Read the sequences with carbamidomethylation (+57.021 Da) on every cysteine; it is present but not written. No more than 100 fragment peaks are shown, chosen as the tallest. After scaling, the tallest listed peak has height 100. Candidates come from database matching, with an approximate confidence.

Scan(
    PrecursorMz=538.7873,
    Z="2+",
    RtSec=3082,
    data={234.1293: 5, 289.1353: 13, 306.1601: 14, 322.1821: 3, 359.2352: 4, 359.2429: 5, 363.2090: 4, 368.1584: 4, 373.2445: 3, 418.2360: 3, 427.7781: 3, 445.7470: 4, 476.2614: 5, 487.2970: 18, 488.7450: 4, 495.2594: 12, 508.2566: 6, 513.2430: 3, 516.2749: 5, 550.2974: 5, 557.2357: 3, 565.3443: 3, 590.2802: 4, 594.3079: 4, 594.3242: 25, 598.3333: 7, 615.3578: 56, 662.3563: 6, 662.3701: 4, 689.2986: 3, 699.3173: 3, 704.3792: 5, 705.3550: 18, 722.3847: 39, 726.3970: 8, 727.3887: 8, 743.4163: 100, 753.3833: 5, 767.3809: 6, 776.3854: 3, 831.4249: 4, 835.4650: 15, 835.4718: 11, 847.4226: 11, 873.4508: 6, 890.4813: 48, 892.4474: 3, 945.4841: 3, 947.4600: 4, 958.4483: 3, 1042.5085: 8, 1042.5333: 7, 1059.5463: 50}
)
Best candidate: WFQQQLAR, 0.99
PTMs: none
Elemental formula: C50H73N15O12
Calculated mass: 1075.5563 Da
Precursor error: +3.5 ppm
Matched intensity: 45%
Bonds covered: 6 of 7
Order not shown by the fragments: A7-R8
Fragment matches:
a2 306.1601
y3 359.2429
y7²⁺ 445.7470
y4 487.2970
b4 590.2802
y5-NH3 598.3333
y5 615.3578
y6-NH3 726.3970
y6 743.4163
b6 831.4249
y7-NH3 873.4508
y7 890.4813

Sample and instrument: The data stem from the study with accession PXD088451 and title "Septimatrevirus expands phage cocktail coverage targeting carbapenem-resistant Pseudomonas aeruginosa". Cleavage enzyme: trypsin. MS instrument: timsTOF HT.